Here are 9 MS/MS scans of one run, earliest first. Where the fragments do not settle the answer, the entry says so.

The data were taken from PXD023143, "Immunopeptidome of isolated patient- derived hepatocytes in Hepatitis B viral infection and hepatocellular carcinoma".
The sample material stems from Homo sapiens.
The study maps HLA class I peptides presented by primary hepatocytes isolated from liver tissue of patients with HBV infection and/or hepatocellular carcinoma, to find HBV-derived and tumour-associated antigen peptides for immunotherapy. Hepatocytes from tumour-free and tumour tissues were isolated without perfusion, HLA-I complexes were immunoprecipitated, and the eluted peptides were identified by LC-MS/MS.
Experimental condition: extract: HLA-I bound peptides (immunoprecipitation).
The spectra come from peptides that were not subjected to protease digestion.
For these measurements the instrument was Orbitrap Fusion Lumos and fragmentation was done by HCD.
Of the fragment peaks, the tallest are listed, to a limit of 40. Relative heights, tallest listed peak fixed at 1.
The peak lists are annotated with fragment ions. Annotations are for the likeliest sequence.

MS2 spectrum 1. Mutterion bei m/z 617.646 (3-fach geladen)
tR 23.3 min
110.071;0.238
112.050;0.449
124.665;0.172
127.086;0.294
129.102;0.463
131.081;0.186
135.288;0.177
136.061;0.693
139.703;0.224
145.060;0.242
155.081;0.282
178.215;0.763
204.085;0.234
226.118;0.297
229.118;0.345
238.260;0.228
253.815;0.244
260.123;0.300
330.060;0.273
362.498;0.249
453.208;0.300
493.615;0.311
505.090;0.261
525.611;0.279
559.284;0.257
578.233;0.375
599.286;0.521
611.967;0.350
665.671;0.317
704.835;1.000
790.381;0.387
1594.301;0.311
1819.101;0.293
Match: unidentified

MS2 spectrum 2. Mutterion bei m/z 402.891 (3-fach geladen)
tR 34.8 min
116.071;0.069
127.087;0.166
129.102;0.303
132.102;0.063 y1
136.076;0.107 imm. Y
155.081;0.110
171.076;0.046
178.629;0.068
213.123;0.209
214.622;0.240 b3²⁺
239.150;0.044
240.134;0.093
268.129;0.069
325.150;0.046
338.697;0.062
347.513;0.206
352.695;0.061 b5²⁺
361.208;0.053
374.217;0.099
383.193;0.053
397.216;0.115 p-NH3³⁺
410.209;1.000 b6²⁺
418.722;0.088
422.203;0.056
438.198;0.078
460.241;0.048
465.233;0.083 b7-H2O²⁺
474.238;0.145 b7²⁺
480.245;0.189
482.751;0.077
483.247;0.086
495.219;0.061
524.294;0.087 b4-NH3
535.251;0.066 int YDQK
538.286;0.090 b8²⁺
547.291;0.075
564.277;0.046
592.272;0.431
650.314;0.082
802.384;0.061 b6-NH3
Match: RRDIYDQKL
How sure: confident, 99%
Modified residues: none

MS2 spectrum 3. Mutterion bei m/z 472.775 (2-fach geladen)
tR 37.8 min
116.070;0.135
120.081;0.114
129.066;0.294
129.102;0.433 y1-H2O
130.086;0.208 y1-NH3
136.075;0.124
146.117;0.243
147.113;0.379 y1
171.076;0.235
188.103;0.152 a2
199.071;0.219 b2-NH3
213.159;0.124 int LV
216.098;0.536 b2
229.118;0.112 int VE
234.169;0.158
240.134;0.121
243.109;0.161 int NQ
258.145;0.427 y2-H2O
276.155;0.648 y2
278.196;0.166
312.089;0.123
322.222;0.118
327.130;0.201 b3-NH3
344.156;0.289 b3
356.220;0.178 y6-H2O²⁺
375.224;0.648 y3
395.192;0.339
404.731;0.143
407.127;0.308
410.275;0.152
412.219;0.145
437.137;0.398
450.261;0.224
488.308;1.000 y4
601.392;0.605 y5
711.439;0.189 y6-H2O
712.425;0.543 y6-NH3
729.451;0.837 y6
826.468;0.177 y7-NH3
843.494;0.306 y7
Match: TNQILVEK
How sure: confident, 99%
Modified residues: none

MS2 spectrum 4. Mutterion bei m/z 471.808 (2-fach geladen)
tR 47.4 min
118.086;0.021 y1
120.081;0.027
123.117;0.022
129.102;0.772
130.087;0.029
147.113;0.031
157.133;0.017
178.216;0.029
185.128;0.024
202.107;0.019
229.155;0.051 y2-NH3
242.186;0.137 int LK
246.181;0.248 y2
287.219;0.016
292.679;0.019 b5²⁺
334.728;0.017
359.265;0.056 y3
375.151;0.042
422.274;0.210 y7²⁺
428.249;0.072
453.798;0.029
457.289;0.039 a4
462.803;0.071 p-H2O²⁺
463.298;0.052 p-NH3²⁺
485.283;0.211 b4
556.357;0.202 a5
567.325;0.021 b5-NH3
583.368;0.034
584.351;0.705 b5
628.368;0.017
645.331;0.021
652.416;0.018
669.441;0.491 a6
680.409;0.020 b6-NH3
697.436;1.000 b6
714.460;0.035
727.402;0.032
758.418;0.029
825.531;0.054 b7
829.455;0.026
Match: VRQTVLKV
How sure: possible, 55%
Lower-ranked matches: RAGSIVLKV (unlikely, 35%)
The fragments do not clearly separate these candidates.

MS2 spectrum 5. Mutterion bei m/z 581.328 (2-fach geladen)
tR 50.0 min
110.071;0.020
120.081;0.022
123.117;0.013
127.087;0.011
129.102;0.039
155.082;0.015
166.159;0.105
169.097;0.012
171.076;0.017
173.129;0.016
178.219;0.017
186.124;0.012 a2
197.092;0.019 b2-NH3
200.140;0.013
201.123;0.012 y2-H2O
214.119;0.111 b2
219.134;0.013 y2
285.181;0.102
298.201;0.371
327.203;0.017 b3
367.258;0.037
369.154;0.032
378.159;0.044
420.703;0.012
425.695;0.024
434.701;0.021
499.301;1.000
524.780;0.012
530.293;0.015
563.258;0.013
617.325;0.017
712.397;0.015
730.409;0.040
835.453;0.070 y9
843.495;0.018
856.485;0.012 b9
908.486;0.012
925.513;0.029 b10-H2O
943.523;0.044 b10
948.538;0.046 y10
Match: VNLGGSKSISIS
How sure: probable, 90%
Modified residues: none

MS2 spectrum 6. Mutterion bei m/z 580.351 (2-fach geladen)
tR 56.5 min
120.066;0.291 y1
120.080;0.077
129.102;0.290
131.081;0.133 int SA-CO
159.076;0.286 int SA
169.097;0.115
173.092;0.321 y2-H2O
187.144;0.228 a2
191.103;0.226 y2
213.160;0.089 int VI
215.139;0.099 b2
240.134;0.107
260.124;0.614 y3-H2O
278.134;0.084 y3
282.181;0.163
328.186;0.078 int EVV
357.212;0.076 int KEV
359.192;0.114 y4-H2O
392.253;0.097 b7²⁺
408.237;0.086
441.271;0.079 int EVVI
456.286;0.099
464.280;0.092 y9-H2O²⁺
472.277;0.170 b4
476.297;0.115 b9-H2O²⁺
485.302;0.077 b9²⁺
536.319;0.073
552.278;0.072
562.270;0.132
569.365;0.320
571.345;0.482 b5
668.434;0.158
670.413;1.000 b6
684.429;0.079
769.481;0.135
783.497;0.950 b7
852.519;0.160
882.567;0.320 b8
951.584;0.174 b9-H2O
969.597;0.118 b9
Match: TLKEVVIVSAT
How sure: confident, 99%
Modified residues: none

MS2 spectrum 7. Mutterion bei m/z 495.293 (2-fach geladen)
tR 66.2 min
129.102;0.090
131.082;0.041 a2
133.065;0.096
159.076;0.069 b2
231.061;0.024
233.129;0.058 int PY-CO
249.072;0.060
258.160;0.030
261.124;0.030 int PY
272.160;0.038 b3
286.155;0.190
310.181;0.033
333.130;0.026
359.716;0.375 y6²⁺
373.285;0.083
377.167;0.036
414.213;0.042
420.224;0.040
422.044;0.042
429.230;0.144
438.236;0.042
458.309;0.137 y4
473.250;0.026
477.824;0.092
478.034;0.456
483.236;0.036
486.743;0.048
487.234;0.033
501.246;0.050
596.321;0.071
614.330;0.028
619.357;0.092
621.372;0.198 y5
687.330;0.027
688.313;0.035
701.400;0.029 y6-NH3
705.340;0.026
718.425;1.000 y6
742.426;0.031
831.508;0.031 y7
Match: SAIPYALRV
How sure: confident, 99%
Modified residues: none

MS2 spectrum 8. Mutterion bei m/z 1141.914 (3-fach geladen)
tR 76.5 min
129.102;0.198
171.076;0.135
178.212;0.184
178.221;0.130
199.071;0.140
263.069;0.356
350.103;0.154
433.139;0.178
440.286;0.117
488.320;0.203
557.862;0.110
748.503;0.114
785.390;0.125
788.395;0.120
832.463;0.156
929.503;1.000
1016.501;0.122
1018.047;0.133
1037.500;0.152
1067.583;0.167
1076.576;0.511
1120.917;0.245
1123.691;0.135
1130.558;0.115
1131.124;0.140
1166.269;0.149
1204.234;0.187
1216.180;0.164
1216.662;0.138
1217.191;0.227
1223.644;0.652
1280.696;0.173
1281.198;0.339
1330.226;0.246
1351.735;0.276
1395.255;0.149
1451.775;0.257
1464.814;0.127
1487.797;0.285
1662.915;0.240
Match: no reliable match

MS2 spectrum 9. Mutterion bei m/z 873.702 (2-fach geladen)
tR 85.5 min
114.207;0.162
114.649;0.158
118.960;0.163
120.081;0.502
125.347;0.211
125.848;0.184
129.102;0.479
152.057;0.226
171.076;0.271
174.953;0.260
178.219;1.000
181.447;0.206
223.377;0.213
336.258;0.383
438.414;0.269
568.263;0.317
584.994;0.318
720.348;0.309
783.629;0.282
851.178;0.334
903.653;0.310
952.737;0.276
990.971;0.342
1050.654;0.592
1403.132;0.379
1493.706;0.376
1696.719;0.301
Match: not identified